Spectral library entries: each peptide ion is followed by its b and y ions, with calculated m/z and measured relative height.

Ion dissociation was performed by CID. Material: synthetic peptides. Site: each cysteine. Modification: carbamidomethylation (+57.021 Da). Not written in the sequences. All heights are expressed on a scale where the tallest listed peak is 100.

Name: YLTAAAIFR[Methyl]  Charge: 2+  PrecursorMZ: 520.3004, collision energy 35
189.135	7 "y1"
277.155	38 "b2"
331.703	2 "y6^2+"
336.203	14 "y2"
378.202	15 "b3"
382.227	9 "y7^2+"
438.769	1 "y8^2+"
449.287	24 "y3"
591.361	40 "y5"
662.398	18 "y6"
704.398	8 "b7"
763.446	100 "y7"
851.466	4 "b8"
876.530	1 "y8"

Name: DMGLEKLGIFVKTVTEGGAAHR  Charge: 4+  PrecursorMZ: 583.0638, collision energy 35
171.096	2 "y5^3+"
227.630	1 "y4^2+"
247.075	3 "b2"
256.140	2 "y5^2+"
284.651	5 "y6^2+"
304.096	3 "b3"
312.178	3 "y2"
383.215	8 "y3"
399.696	1 "y8^2+"
417.180	1 "b4"
454.252	3 "y4"
458.249	5 "y13^3+"
495.944	1 "y14^3+"
499.754	4 "y10^2+"
511.274	5 "y5"
546.223	1 "b5"
552.792	2 "b10^2+"
563.802	5 "y11^2+"
568.295	10 "y6"
595.344	3 "y17^3+"
613.336	5 "y12^2+"
638.358	4 "y18^3+"
673.359	1 "b20^3+"
674.318	1 "b6"
676.053	6 "y19^3+"
686.870	6 "y13^2+"
695.060	100 "y20^3+"
697.338	4 "y7"
719.045	2 "b21^3+"
743.412	2 "y14^2+"
766.431	2 "b14^2+"
771.923	6 "y15^2+"
787.402	3 "b7"
798.385	3 "y8"
816.955	1 "b15^2+"
828.465	3 "y16^2+"
844.423	3 "b8"
881.476	3 "b16^2+"
909.987	1 "b17^2+"
938.498	5 "b18^2+"
957.507	6 "b9"
974.016	2 "b19^2+"
998.501	1 "y10"
1104.576	1 "b10"
1203.644	2 "b11"

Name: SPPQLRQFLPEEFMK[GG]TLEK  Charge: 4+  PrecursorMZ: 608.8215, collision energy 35
185.092	2 "b2"
276.155	1 "y2"
366.716	1 "y5^2+"
389.239	2 "y3"
432.236	3 "y6^2+"
477.761	3 "b8^2+"
490.287	4 "y4"
493.590	1 "y11^3+"
505.771	6 "y7^2+"
523.287	2 "b5"
534.303	10 "b9^2+"
542.613	1 "y12^3+"
570.292	3 "y8^2+"
582.830	10 "b10^2+"
585.299	2 "y13^3+"
634.813	1 "y9^2+"
637.333	2 "y14^3+"
647.351	4 "b11^2+"
648.333	2 "b15^3+"
675.028	3 "y15^3+"
679.389	1 "b6"
682.016	1 "b16^3+"
683.340	11 "y10^2+"
711.872	9 "b12^2+"
717.714	3 "y16^3+"
719.710	1 "b17^3+"
732.425	8 "y5"
750.065	100 "y17^3+"
782.416	3 "y18^3+"
785.407	8 "b13^2+"
807.447	9 "b7"
813.416	1 "y12^2+"
863.466	4 "y6"
877.445	2 "y13^2+"
971.996	1 "b15^2+"
1010.534	1 "y7"
1067.600	2 "b9"

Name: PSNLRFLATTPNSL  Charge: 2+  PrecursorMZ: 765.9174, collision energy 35
299.135	6 "b3"
333.177	2 "y3"
412.219	11 "b4"
414.740	1 "b7^2+"
430.230	60 "y4"
531.277	37 "y5"
568.320	8 "b5"
599.833	2 "b11^2+"
632.325	11 "y6"
656.854	9 "b12^2+"
673.875	1 "y12^2+"
700.370	21 "b13^2+"
703.362	20 "y7"
715.389	5 "b6"
816.446	3 "y8"
828.473	47 "b7"
899.510	46 "b8"
963.515	4 "y9"
1000.557	55 "b9"
1101.605	100 "b10"
1119.616	3 "y10"
1346.743	1 "y12"

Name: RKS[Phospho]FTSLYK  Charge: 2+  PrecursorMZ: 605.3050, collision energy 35
285.203	100 "b2"
300.139	2 "b4^2+"
310.176	67 "y2"
379.708	21 "y6^2+"
394.179	3 "b6^2+"
423.260	32 "y3"
450.721	3 "b7^2+"
452.202	11 "b3"
463.207	2 "y7^2+"
510.292	45 "y4"
527.254	4 "y8^2+"
532.252	14 "b8^2+"
599.270	4 "b4"
611.340	7 "y5"
700.318	15 "b5"
758.408	92 "y6"
787.350	5 "b6"
900.434	34 "b7"
925.407	81 "y7"
1053.502	6 "y8"
1063.497	80 "b8"

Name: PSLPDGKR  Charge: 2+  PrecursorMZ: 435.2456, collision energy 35
175.119	5 "y1"
185.092	12 "b2"
286.661	6 "y5^2+"
298.176	13 "b3"
343.203	21 "y6^2+"
360.235	15 "y3"
386.719	10 "y7^2+"
395.229	2 "b4"
475.262	3 "y4"
510.256	7 "b5"
567.277	1 "b6"
572.315	100 "y5"
685.399	20 "y6"
695.372	5 "b7"
772.431	12 "y7"

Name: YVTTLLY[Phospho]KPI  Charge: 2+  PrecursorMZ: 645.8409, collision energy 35
229.155	5 "y2"
263.139	8 "b2"
357.250	5 "y3"
364.187	5 "b3"
413.727	1 "y6^2+"
465.234	3 "b4"
514.775	12 "y8^2+"
578.318	34 "b5"
580.294	5 "b9^2+"
600.279	49 "y4"
691.403	20 "b6"
713.363	100 "y5"
826.447	18 "y6"
927.495	14 "y7"
934.432	5 "b7"
1028.543	35 "y8"
1062.527	14 "b8"

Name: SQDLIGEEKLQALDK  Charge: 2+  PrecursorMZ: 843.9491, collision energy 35
262.140	3 "y2"
331.125	16 "b3"
375.224	8 "y3"
408.253	1 "y7^2+"
444.209	12 "b4"
446.261	11 "y4"
557.293	16 "b5"
565.806	4 "y10^2+"
574.320	5 "y5"
614.314	3 "b6"
621.322	2 "b11^2+"
622.348	5 "y11^2+"
656.841	2 "b12^2+"
678.890	31 "y12^2+"
687.404	11 "y6"
713.383	1 "b13^2+"
736.404	27 "y13^2+"
743.357	5 "b7"
770.896	8 "b14^2+"
800.433	10 "y14^2+"
815.499	23 "y7"
872.400	5 "b8"
944.541	20 "y8"
1000.495	4 "b9"
1073.584	14 "y9"
1113.579	16 "b10"
1130.605	100 "y10"
1241.637	13 "b11"
1243.689	28 "y11"
1312.674	9 "b12"
1356.773	2 "y12"
1425.758	13 "b13"
1471.800	5 "y13"
1540.785	13 "b14"

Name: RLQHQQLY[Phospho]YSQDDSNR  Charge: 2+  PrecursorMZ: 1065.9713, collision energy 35
376.194	71 "y3"
398.251	15 "b3"
491.221	79 "y4"
492.704	3 "y8^2+"
535.310	21 "b4"
574.274	3 "b8^2+"
606.248	13 "y5"
663.369	21 "b5"
734.306	11 "y6"
763.351	8 "b11^2+"
791.427	15 "b6"
821.338	38 "y7"
867.349	3 "y13^2+"
904.511	28 "b7"
921.894	2 "b14^2+"
931.379	4 "y14^2+"
978.915	9 "b15^2+"
984.402	33 "y8"
987.921	24 "y15^2+"
1147.541	21 "b8"
1227.431	16 "y9"
1310.604	26 "b9"
1340.516	10 "y10"
1397.636	2 "b10"
1468.574	2 "y11"
1525.695	9 "b11"
1640.722	100 "b12"
1733.692	15 "y13"
1755.749	83 "b13"
1842.781	5 "b14"
1861.750	4 "y14"
1956.824	8 "b15"
1974.834	3 "y15"

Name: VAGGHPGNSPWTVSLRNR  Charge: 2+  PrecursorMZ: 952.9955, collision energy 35
289.162	5 "y2"
422.215	51 "b5"
558.347	5 "y4"
576.289	5 "b7"
608.333	2 "y10^2+"
645.379	10 "y5"
690.332	20 "b8"
693.865	5 "y12^2+"
742.392	100 "y13^2+"
744.448	7 "y6"
777.364	27 "b9"
808.918	7 "b16^2+"
810.921	12 "y14^2+"
839.432	20 "y15^2+"
845.495	15 "y7"
865.940	12 "b17^2+"
867.943	32 "y16^2+"
874.417	32 "b10"
903.461	10 "y17^2+"
1060.496	12 "b11"
1128.627	24 "y9"
1161.544	7 "b12"
1215.659	15 "y10"
1260.612	17 "b13"
1329.702	5 "y11"
1347.644	5 "b14"
1386.724	5 "y12"
1460.728	5 "b15"
1483.776	20 "y13"
1616.829	7 "b16"
1730.872	20 "b17"

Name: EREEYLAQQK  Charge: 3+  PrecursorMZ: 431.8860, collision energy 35
147.113	1 "y1"
237.637	12 "y4^2+"
275.171	3 "y2"
286.151	4 "b2"
294.179	23 "y5^2+"
354.153	9 "b5^2+"
375.711	6 "y6^2+"
403.230	19 "y3"
410.695	48 "b6^2+"
415.194	2 "b3"
446.214	8 "b7^2+"
474.267	100 "y4"
510.243	3 "b8^2+"
544.236	7 "b4"
574.273	4 "b9^2+"
587.351	19 "y5"
707.299	23 "b5"
750.414	1 "y6"
820.384	4 "b6"